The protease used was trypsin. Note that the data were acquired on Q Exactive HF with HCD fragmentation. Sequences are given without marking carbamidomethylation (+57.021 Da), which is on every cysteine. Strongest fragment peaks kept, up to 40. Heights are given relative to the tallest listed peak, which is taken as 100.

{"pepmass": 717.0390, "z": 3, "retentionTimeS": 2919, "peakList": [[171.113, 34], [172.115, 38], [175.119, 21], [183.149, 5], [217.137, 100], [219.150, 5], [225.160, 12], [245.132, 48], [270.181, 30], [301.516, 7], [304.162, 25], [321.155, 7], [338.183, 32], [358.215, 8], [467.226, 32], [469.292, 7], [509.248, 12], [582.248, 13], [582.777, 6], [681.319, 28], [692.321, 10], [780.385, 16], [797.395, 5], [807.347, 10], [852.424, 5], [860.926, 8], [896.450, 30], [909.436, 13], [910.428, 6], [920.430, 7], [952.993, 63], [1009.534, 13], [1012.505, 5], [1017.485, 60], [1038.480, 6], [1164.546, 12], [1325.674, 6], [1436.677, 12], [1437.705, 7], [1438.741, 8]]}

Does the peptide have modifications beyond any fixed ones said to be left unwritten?
The answer is no.

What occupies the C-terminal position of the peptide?
It is arginine (R).

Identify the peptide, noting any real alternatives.
MLIAQRPSLTEEVVDEYR
Certainty: high, 99%

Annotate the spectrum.
175.119 = y1, 338.183 = y2, 467.226 = y3, 582.248 = y4, 681.319 = y5, 780.385 = y6, 909.436 = y7, 1038.480 = y8, 1436.677 = y12, 860.926 = y14++, 896.450 = y15++, 952.993 = y16++, 1009.534 = y17++, 245.132 = b2, 358.215 = b3, 321.155 = y2-NH3, 852.424 = y14-NH3++, 217.137 = a2, 469.292 = int(IAQR)

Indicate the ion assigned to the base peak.
m/z 217.137, ion a2, the first 2 residues (ML), charge 1+, minus CO.

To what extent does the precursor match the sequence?
Since the calculated m/z is 717.0368, the error works out to +3.1 ppm.

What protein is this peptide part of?
DNA-directed RNA polymerase subunit alpha (rpoA, A0ABY6IA33), residues 1 to 18.